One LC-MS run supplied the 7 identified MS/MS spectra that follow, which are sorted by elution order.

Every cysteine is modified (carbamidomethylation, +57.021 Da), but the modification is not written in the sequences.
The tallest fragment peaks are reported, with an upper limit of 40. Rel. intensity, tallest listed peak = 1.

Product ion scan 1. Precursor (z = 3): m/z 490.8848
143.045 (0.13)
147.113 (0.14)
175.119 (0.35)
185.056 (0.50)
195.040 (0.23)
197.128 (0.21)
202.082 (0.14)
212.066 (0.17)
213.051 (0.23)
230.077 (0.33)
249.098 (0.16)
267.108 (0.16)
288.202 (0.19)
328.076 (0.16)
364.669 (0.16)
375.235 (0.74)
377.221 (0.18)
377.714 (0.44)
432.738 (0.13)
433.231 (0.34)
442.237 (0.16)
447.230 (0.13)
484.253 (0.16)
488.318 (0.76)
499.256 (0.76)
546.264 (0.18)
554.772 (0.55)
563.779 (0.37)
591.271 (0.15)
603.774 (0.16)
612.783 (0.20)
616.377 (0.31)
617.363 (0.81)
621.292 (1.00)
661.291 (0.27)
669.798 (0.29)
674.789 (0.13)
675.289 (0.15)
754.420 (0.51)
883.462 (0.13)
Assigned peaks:
y10^2	621.292
y5	617.363
y8^2	499.256
y4	488.318
y3	375.235
y9-H2O^2	554.772
y6	754.420
y6^2	377.714
y9^2	563.779
y1	175.119
y7-H2O^2	433.231
b2	230.077
y11-NH3^2	669.798
b2-NH3	213.051
y10-NH3^2	612.783
y2	288.202
b2-H2O	212.066
EH internal	267.108
EH-H2O internal	249.098
b3-NH3	328.076
y7^2	442.237
a2	202.082
y7	883.462
Interpretation: DNDENEHQ(+0.98)LSLR
Chance of being right: 0.99
Modified residues: deamidation on Q8
Bond coverage: 10 of 11
Taxon: Homo sapiens

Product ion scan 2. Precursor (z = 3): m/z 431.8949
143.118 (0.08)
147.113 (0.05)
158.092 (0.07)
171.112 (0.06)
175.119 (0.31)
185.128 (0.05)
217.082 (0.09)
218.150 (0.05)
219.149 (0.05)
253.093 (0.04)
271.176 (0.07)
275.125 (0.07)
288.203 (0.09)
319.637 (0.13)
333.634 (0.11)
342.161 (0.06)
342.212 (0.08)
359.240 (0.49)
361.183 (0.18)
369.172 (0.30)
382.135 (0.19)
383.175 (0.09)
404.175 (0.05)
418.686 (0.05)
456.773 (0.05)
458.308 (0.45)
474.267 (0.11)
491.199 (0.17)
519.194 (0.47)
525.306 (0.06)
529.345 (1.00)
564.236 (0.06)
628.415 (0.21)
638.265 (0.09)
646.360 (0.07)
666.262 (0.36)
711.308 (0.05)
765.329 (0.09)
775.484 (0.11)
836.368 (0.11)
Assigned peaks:
y5	529.345
y3	359.240
b4	519.194
y4	458.308
b5	666.262
y1	175.119
y6	628.415
b3	382.135
a4	491.199
y7	775.484
b5^2	333.634
b7	836.368
a2	217.082
y2	288.203
a5	638.265
b6	765.329
y3-NH3	342.212
VA-CO internal	143.118
y1-NH3	158.092
y2-NH3	271.176
HH internal	275.125
VA internal	171.112
y9^2	525.306
b7^2	418.686
AL internal	185.128
y8^2	456.773
Interpretation: DEHHFVAVALR
Chance of being right: 0.99
Modified residues: none
Bond coverage: 9 of 10
Taxon: Homo sapiens

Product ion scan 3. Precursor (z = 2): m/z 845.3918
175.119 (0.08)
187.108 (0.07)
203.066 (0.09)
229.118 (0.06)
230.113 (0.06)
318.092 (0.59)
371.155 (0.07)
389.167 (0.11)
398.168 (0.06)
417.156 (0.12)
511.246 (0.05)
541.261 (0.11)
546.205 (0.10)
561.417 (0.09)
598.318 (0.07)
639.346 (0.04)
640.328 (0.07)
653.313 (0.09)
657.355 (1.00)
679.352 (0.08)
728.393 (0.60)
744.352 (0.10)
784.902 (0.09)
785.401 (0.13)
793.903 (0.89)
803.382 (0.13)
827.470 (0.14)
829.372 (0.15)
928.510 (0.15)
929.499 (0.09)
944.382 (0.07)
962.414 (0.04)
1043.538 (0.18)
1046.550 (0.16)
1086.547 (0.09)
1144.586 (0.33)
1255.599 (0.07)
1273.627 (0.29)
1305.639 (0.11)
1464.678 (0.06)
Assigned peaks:
y6	657.355
y7	728.393
b3	318.092
y11	1144.586
y12	1273.627
y10	1043.538
y9	928.510
y8	827.470
b4	417.156
a4	389.167
b5	546.205
b2	203.066
b9-H2O	944.382
y6-NH3	640.328
VE internal	229.118
PGEN internal	398.168
y6-H2O	639.346
Interpretation: SDDVETDTVAPGENLK
Chance of being right: 0.99
Modified residues: none
Bond coverage: 9 of 15
Taxon: Homo sapiens

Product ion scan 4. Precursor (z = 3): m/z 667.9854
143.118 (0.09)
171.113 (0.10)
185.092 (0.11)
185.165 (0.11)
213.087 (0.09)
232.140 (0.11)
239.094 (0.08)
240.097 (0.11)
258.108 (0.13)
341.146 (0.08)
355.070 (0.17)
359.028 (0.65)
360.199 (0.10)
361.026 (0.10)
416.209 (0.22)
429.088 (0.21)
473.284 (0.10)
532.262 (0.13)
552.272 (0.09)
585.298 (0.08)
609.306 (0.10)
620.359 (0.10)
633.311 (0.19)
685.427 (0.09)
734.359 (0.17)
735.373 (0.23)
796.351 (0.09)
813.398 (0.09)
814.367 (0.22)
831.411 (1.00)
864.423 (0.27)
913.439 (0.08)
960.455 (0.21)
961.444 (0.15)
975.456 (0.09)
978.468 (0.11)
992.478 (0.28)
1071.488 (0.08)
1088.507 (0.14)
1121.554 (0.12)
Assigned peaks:
y7	831.411
y7^2	416.209
b11	814.367
y8	960.455
y5	633.311
y6	734.359
y9	1088.507
QE internal	258.108
y4	532.262
QE-H2O internal	240.097
b2	171.113
b11-H2O	796.351
a2	143.118
y7-H2O	813.398
b8	585.298
y9-NH3	1071.488
b12	913.439
Interpretation: VASGGGGVGDGVQEPTTGNWR isolated at M+1
Chance of being right: 0.90
Modified residues: none
Bond coverage: 9 of 20
Taxon: Homo sapiens

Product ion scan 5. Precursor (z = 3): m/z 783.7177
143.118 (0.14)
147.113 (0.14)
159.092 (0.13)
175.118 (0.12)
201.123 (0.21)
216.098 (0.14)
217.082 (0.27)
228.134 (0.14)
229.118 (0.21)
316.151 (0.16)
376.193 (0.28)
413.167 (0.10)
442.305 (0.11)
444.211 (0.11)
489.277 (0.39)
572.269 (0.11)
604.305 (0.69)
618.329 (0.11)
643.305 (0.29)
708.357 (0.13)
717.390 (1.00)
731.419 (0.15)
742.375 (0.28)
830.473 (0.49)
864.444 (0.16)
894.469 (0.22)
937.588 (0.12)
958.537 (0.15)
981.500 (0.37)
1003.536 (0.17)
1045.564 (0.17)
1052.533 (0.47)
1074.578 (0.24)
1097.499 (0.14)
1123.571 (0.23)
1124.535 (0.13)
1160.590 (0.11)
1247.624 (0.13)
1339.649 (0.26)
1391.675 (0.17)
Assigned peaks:
y6	717.390
y5	604.305
y7	830.473
y4	489.277
b6	643.305
b7	742.375
y3	376.193
b2	217.082
LS internal	201.123
EV internal	229.118
y9	1045.564
y13	1391.675
b3	316.151
y8	958.537
VQ internal	228.134
SQ internal	216.098
y11	1247.624
y1	175.118
b4	444.211
y10	1160.590
b5	572.269
Interpretation: SEVQQAVSQGSSDSQILDLSNR isolated at M+1
Chance of being right: 0.90
Modified residues: none
Bond coverage: 17 of 21
Taxon: Homo sapiens

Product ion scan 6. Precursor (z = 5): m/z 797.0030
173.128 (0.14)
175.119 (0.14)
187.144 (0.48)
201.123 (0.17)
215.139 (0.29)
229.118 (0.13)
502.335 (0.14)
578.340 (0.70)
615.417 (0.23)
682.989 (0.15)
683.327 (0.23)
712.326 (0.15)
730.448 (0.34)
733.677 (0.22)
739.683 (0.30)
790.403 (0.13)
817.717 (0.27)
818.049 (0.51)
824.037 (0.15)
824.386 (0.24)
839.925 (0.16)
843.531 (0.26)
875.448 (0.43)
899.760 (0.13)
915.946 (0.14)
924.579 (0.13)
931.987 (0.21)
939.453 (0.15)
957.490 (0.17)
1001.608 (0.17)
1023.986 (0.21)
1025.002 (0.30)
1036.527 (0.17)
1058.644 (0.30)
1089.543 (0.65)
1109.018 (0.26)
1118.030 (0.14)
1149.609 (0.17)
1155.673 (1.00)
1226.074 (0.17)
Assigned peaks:
y11	1155.673
y11^2	578.340
TL-CO internal	187.144
y6	730.448
TL internal	215.139
y7	843.531
b19-H2O^2	1109.018
y5	615.417
b17^3+i	683.327
b17^2	1023.986
b21-H2O^2	1226.074
y9	1001.608
SL internal	201.123
b17^3	682.989
SL-CO internal	173.128
y1	175.119
y4	502.335
b19^2	1118.030
b15^2	915.946
LD internal	229.118
b23^3	899.760
Interpretation: ALFCHEPCRPLHQLATDSTFSLDQPGGTLDLTLIR isolated at M+1
Chance of being right: 0.90
Modified residues: only the fixed ones
Bond coverage: 11 of 34
Taxon: Homo sapiens

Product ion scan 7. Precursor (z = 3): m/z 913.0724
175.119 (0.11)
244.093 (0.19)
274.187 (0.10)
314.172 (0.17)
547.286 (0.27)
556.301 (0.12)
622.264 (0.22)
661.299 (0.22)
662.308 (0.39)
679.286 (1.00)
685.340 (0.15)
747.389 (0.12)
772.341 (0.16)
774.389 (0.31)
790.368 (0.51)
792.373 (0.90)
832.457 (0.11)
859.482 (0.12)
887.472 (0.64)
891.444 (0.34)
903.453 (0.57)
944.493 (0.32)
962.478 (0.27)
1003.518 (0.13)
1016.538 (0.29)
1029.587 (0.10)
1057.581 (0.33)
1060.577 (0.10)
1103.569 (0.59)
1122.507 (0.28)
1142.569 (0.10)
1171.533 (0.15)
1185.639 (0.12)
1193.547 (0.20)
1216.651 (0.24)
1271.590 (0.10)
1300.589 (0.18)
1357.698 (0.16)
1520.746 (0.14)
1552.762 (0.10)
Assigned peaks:
y7	679.286
y8	792.373
y9	891.444
y11	1122.507
y10	962.478
y6	622.264
y12	1193.547
b11	1300.589
b3	314.172
b6	685.340
b10	1171.533
b5	556.301
Interpretation: VDVLEEDEELENEACAVLGGSDSEK isolated at M+1
Chance of being right: 0.90
Modified residues: only the fixed ones
Bond coverage: 12 of 24
Taxon: Homo sapiens

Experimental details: Organism of origin: Homo sapiens. Experimental condition: strain: NB4; material: cells; medium: RPMI-1640; method: label-free nanoLC-MS/MS, Q Exactive, Top10 HCD. Method used for fragmentation: HCD.